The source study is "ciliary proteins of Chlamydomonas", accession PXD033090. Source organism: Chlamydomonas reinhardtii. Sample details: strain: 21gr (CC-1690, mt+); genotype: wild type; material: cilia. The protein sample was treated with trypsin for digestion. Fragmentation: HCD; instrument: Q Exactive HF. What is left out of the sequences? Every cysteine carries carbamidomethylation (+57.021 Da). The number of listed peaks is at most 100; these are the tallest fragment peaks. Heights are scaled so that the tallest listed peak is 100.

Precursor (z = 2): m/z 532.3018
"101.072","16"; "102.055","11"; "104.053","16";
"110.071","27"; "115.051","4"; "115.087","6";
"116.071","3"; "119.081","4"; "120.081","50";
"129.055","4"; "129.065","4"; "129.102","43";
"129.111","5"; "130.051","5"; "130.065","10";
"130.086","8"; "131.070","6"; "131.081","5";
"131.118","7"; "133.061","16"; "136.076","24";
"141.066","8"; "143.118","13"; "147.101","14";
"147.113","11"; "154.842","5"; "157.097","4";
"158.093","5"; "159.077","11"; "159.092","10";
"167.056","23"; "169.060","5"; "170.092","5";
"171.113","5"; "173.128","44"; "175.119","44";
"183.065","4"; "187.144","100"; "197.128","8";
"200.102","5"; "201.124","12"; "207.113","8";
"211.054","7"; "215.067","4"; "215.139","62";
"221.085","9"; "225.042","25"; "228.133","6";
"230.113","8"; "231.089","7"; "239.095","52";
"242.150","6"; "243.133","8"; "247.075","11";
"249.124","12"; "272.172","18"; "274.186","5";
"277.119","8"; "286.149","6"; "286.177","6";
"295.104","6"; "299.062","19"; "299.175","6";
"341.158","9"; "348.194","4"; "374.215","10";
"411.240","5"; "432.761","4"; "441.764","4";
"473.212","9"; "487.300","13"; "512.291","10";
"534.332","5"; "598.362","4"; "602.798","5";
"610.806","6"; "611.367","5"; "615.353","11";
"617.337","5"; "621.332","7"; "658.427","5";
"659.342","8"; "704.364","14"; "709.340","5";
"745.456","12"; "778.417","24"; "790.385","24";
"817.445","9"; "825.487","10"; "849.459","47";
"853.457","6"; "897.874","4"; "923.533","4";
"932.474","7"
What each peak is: 175.119 = y1 | 374.215 = y3 | 487.300 = y4 | 615.353 = y5 | 778.417 = y6 | 849.459 = y7 | 215.139 = b2 | 286.177 = b3 | 158.093 = y1-NH3 | 286.149 = y2-NH3 | 197.128 = b2-H2O | 187.144 = a2 | 348.194 = internal LAY | 101.072 = immonium Q | 136.076 = immonium Y
Candidate: TLAYQLAQR (99%)
PTMs: none | Monoisotopic mass: 1062.5822 Da | Precursor mass error: +6.4 ppm | Matched intensity: 32% | Bonds covered: 6 of 8 | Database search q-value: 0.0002 | Protein match: Nephrocystin 3-like N-terminal domain-containing protein (CHLRE_12g512750v5, A0A2K3D2H6) | Position in protein: 890-898 | Order not shown by the fragments: T1-L2, A7-Q8